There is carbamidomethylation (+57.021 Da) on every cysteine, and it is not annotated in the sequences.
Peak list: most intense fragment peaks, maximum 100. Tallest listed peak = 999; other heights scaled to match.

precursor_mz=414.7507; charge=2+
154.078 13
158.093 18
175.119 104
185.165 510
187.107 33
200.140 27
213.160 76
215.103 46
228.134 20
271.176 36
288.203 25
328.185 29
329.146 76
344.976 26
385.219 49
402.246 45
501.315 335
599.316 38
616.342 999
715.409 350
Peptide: IVDVNIR (confident, 99%)
Mods: none
Calculated mass: 827.4865 Da
Cleavages seen: 6 of 6
Species: Clostridioides difficile
Neutral mass: 827.487 Da
Matched peaks: 158.093: y1-NH3; 175.119: y1; 185.165: a2; 187.107: int(VD-CO); 200.140: int(NI-CO); 213.160: b2; 215.103: int(VD); 228.134: int(NI); 271.176: y2-NH3; 288.203: y2; 328.185: b3; 329.146: int(DVN); 385.219: y3-NH3; 402.246: y3; 501.315: y4; 599.316: y5-NH3; 616.342: y5; 715.409: y6

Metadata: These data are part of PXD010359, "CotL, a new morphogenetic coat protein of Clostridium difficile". The analysed material came from Clostridioides difficile 630. The sample: strain: 630; material: spores; extract: total spore proteins, urea 8 M. Digestion protease: trypsin. Instrument = Q Exactive HF; fragmentation = HCD.